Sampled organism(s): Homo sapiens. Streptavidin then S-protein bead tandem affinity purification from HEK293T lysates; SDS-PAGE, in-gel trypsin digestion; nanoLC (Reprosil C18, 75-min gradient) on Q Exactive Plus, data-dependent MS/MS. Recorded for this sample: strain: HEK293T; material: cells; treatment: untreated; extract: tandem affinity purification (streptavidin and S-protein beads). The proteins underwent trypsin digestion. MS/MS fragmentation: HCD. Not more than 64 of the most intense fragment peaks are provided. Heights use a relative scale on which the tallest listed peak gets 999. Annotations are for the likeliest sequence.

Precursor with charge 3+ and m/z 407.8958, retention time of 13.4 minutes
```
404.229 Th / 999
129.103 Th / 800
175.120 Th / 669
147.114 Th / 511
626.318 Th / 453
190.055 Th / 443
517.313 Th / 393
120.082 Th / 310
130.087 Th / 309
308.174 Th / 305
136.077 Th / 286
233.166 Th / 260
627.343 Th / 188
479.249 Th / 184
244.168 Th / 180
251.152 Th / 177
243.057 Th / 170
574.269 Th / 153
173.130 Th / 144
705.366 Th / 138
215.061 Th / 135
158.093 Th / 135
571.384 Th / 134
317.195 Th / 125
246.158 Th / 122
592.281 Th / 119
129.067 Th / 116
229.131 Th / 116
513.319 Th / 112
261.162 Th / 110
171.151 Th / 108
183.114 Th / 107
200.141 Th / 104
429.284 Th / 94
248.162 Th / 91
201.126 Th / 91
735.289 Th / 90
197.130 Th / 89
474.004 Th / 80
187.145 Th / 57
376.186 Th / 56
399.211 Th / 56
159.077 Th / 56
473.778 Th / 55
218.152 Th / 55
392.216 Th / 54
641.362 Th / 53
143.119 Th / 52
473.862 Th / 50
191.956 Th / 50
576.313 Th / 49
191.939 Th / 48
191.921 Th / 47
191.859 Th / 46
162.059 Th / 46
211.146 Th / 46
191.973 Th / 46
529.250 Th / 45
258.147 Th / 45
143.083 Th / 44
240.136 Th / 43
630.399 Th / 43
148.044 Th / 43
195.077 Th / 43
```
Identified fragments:
| m/z | ion |
|---|---|
| 175.120 | y(1) +R |
| 246.158 | y(2) +A |
| 317.195 | y(3) +A |
| 404.229 | y(4) +S |
| 517.313 | y(5) +I |
| 630.399 | y(6) +L |
| 473.778 | y(9)++ +QST |
| 592.281 | b(5) |
| 705.366 | b(6) +L |
| 158.093 | y(1)-NH3 |
| 229.131 | y(2)-NH3 |
| 574.269 | b(5)-H2O |
| 641.362 | b(6)-CH4SO |
Candidate sequences: {"KM[Oxidation]QSTLISAAR": "99%"}
Monoisotopic mass: 1220.6547 Da | Precursor error: +8.9 ppm | Matched intensity: 30% | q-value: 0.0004 | Protein match: DNA mismatch repair protein Msh2 (MSH2, P43246) | Location: 491-501 | Species: Homo sapiens | Precursor neutral mass: 1220.666 Da | Stretches of unproven order: K1-M2, Q3-T5